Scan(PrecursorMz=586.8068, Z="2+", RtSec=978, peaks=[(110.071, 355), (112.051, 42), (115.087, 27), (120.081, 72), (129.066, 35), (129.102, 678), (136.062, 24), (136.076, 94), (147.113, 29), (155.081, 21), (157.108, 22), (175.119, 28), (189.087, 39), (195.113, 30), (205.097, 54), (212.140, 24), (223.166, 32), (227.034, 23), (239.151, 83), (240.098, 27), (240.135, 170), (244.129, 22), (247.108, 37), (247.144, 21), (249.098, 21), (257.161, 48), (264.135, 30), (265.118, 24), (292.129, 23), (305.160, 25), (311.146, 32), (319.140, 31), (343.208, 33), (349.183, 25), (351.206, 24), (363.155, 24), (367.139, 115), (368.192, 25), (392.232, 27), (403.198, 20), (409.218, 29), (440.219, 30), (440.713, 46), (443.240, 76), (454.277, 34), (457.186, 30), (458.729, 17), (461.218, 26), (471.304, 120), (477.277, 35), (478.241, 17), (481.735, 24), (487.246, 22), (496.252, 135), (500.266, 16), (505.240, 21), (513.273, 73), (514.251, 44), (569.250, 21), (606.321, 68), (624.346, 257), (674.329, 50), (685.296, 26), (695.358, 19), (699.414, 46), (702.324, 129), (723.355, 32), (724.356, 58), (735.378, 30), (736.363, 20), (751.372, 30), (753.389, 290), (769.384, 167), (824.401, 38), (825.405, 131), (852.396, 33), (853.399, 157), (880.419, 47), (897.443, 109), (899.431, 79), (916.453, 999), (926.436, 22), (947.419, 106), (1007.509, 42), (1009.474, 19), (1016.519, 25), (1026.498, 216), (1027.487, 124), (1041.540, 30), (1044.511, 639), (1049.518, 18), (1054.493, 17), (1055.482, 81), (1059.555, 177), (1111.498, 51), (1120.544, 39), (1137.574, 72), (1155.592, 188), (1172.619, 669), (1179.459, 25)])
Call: KQYEKSSRF
Estimated probability: 99%
Theoretical neutral mass: 1171.5986 Da | Precursor mass error: +0.4 ppm | Backbone bonds with an ion: 6 of 8 | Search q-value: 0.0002 | From protein: Luc7-like protein 3 (LUC7L3, O95232) | Stretches of unproven order: S7-F9
Fragment annotation:
120.08	imm F
136.08	imm Y
239.15	b2-H2O
240.14	b2-NH3
257.16	b2
264.14	int. QY-CO
292.13	int. QY
305.16	y2-NH3
368.19	y6-H2O^2+
392.23	a3
403.20	b3-NH3
409.22	y3
458.73	y7^2+
478.24	y4-H2O
496.25	y4
514.25	y8-NH3^2+
624.35	y5
735.38	y6-H2O
736.36	y6-NH3
753.39	y6
899.43	y7-NH3
916.45	y7
1026.50	y8-H2O
1027.49	y8-NH3
1044.51	y8

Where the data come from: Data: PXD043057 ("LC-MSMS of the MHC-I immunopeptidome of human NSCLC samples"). The origin of the sample is Homo sapiens. A protease was not used on the sample before the peptides were measured. Measured on orbitrap.